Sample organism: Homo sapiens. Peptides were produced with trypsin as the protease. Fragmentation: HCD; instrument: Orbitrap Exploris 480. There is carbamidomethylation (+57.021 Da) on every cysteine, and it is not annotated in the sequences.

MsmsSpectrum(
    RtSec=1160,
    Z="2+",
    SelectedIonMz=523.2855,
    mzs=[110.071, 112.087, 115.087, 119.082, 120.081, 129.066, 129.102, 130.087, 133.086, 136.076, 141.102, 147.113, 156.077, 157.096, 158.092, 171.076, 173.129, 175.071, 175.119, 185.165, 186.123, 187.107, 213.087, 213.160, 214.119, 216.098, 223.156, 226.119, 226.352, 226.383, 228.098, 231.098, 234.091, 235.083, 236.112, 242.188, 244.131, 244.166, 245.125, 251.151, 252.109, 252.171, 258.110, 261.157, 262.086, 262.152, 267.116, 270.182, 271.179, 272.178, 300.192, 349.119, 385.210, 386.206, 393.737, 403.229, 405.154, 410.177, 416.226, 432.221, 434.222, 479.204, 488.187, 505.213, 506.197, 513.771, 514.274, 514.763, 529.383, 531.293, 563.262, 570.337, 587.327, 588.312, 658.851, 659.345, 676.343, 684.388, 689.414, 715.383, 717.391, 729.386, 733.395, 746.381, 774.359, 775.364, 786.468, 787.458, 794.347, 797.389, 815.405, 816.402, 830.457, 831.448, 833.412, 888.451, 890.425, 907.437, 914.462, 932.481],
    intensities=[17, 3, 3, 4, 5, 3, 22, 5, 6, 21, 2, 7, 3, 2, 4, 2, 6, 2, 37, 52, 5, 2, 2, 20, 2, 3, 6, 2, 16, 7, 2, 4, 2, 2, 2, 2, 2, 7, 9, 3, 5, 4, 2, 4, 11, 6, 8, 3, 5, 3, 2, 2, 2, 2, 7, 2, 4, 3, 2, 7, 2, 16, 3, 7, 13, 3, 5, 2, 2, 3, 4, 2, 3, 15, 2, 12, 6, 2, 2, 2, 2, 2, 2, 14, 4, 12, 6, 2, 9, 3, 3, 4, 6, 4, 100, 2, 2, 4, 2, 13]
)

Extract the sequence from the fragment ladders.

With m/z 523.2855 and charge 2+, the precursor has a neutral mass of 1044.556 Da.

y ions, from the C-terminus, starting at water plus a proton (19.018):
y1 175.119: +156.101 = R
y3 403.229: +228.110 = maybe D + L/I, or E + V, or M + P; order not shown
y4 531.293: +128.064 = Q
y5 588.312: +57.019 = G
y6 659.345: +71.033 = A
y7 746.381: +87.036 = S
y8 833.412: +87.031 = S
y9 932.481: +99.069 = V
From the last y ion up to MH+: 113.08 = L/I

Stepping through the b ions from the N-terminus, beginning from a proton (1.007):
b2 213.160: +212.153 = maybe L/I + V; order not shown
b3 300.192: +87.032 = S

Partial sequence: LVSSAGQ<gap 228.110>R. Any L could be I.

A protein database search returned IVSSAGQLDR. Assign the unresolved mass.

228.110: LD, 228.111 by calculation
The peptide's calculated mass is 1044.556 Da.

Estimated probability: 0.99
Peaks accounted for:
  112.087 imm(R-NH3)
  129.066 internal AG
  158.092 y1-NH3+
  175.071 internal SS
  175.119 y1+
  185.165 a2+
  187.107 internal VS
  213.160 b2+
  216.098 internal SAG
  300.192 b3+
  386.206 y3-NH3+
  403.229 y3+
  531.293 y4+
  588.312 y5+
  659.345 y6+
  746.381 y7+
  815.405 y8-H2O+
  833.412 y8+
  914.462 y9-H2O+
  932.481 y9+